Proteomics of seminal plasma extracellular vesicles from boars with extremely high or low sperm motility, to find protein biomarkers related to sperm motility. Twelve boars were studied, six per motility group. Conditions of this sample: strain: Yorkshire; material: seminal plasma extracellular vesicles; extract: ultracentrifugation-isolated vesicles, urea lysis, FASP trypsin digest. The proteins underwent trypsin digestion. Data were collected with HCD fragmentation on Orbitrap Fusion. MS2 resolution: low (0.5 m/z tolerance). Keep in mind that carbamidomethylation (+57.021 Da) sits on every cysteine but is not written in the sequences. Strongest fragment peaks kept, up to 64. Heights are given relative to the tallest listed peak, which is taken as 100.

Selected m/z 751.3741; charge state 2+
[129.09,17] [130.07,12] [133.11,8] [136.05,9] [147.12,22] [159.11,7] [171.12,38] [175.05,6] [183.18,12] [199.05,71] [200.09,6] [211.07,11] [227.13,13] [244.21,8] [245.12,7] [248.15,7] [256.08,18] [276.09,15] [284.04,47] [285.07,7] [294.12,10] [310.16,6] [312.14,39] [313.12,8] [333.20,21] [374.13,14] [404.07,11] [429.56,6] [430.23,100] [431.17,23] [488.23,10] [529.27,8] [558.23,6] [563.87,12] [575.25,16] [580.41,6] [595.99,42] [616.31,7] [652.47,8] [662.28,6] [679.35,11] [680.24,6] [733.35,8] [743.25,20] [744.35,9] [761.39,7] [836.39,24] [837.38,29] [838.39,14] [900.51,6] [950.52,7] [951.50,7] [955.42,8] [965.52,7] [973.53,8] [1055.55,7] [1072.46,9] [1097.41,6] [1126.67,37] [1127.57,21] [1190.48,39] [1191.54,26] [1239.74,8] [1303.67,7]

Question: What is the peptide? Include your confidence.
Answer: TPLPEM(ox)NSSVPWK
Assignment confidence: 0.99

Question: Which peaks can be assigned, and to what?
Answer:
ion	m/z
y3	430.23
b2	199.05
a3	284.04
y10++	595.99
b3	312.14
y10	1190.48
a2	171.12
y10 iso1	1191.54
y3 iso1	431.17
y1	147.12
y2	333.20
y1-H2O	129.09
b3-H2O	294.12
b10	1072.46
y11++	652.47
y4	529.27
b9-H2O	955.42
b9	973.53
immonium W	159.11
b10-NH3	1055.55
y5	616.31
y11	1303.67

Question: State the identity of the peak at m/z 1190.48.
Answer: The identity of the m/z 1190.48 peak is y10: the last 10 residues (PEMNSSVPWK), charge 1+.

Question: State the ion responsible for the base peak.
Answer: The signal at m/z 430.23 corresponds to y3, namely the last 3 residues (PWK), charge 1+.